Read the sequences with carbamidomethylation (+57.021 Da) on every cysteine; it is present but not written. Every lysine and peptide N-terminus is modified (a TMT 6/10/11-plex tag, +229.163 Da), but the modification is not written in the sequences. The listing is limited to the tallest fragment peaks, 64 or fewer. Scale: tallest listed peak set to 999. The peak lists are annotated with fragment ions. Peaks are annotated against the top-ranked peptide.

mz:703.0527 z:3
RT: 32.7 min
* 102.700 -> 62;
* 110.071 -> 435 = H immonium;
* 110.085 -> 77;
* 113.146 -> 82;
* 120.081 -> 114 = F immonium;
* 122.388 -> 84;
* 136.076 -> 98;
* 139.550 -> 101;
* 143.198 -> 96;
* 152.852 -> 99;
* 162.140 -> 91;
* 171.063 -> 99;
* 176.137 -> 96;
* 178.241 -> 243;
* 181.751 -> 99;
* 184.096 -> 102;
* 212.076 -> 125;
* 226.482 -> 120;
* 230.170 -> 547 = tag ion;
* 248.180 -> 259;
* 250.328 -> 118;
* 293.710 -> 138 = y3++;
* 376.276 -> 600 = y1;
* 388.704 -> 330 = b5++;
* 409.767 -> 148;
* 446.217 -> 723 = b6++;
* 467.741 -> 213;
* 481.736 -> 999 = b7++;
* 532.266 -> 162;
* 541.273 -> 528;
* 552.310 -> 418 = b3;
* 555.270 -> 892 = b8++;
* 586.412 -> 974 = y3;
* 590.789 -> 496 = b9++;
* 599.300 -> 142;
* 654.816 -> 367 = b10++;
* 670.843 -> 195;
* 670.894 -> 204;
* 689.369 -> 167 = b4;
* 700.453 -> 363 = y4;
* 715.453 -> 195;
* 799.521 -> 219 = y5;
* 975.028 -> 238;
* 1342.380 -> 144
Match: GQHHSDAFAQVNPLK
ID confidence: 99%
Mods: only the fixed ones; Formula: C88[13C]8H149N25[15N]2O26; Calculated mass: 2106.1376 Da; Explained intensity: 65%; Bonds covered: 11 of 14; Protein's organism: Felis catus; Measured neutral mass: 2106.136 Da; Stretches of unproven order: G1-H3, P13-L14

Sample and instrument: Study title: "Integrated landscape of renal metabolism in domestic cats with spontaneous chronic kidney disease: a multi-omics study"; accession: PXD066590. organism=Felis catus. Sample details: material: kidney medulla. Cleaved with trypsin. Spectra from Orbitrap Fusion Lumos.